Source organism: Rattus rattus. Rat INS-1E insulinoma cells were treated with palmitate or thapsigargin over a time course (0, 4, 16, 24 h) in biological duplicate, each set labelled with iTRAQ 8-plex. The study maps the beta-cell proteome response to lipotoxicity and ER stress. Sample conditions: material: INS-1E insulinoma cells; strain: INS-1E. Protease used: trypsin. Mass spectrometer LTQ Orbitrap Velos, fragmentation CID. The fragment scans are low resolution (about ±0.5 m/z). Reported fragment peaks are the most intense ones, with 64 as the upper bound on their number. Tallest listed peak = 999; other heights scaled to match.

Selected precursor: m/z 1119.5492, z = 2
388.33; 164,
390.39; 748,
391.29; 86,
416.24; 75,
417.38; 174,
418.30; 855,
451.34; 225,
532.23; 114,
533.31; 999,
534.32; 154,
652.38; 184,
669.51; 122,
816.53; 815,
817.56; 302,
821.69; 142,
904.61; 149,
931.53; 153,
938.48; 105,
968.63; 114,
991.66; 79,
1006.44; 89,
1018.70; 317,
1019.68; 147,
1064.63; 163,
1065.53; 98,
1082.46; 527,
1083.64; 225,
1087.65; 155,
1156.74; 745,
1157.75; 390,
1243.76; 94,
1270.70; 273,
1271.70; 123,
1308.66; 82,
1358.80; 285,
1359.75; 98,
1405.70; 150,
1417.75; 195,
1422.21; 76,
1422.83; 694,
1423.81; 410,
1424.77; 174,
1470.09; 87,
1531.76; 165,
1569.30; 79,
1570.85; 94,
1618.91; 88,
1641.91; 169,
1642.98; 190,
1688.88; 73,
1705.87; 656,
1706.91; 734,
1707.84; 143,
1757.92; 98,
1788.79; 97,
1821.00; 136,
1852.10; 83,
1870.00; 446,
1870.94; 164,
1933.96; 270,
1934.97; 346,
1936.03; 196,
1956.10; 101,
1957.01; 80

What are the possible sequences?
(itraq8)-IDSSNM(ox)NPQDFW(diox)K(itraq8)
Confidence: high, 90%
Other contenders: none in contention

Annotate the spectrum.
mz,ion
451.34,y(1) +K(itraq8)
669.51,y(2) +W(diox)
816.53,y(3) +F
931.53,y(4) +D
1156.74,y(6) +PQ
1270.70,y(7) +N
1417.75,y(8) +M(ox)
1531.76,y(9) +N
1618.91,y(10) +S
1705.87,y(11) +S
1821.00,y(12) +D
418.30,b(1) +(itraq8)-I
533.31,b(2) +D
821.69,b(5) +SSN
968.63,b(6) +M(ox)
1082.46,b(7) +N
1422.83,b(10) +PQD
652.38,y(2)-NH3
1688.88,y(11)-NH3
1064.63,b(7)-H2O
1405.70,b(10)-NH3
390.39,a(1)
534.32,b(2) isotope
817.56,y(3) isotope
1083.64,b(7) isotope
1157.75,y(6) isotope
1271.70,y(7) isotope
1423.81,b(10) isotope
1706.91,y(11) isotope

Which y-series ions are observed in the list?
y1, y2, y3, y4, y6, y7, y8, y9, y10, y11 and y12.

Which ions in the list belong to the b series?
b1, b2, b5, b6, b7 and b10.

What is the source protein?
Phosphoinositide phospholipase C (Plcl2, F1M324, Rattus norvegicus), residues 683 to 695.